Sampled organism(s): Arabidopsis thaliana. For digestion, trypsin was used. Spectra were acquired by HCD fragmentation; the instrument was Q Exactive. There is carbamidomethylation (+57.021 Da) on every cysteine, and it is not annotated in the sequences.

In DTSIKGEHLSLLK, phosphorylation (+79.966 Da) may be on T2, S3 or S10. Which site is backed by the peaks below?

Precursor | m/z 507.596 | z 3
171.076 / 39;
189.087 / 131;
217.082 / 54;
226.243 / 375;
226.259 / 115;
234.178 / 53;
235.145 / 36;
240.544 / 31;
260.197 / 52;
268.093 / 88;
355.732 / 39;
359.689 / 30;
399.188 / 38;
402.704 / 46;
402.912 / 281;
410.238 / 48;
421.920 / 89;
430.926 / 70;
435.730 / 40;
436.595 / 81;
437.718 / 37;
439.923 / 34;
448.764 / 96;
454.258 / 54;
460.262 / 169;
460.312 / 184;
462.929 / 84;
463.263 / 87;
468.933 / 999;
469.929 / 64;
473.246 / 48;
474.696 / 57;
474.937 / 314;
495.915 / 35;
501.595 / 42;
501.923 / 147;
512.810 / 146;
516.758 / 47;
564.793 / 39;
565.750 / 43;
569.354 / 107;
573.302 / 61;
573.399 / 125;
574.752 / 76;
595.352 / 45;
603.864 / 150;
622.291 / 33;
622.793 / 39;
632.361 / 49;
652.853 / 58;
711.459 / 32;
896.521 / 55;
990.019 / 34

The site that agrees with b2 at 217.082 and y11++ at 652.853 is S3 and not T2. Take y4 at 460.312, y9++ at 512.810 and y5 at 573.399: this evidence fits S3 and not S10. Result: site S3, DTS[Phospho]IKGEHLSLLK.

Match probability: 0.99
Peak assignments: y2 = 260.197, y4 = 460.312, y5 = 573.399, y6++ = 355.732, y8 = 896.521, y8++ = 448.764, y9++ = 512.810, y10++ = 569.354, y11++ = 652.853, b2 = 217.082, b8++ = 474.696, b10++ = 574.752, y11-H3PO4++ = 603.864, b4-H3PO4 = 399.188, b10-H2O++ = 565.750, b11-H2O++ = 622.291, a2 = 189.087, p-H3PO4+++ = 474.937, p-H2O+++ = 501.595, p-NH3+++ = 501.923, b11-H2O++ isotope = 622.793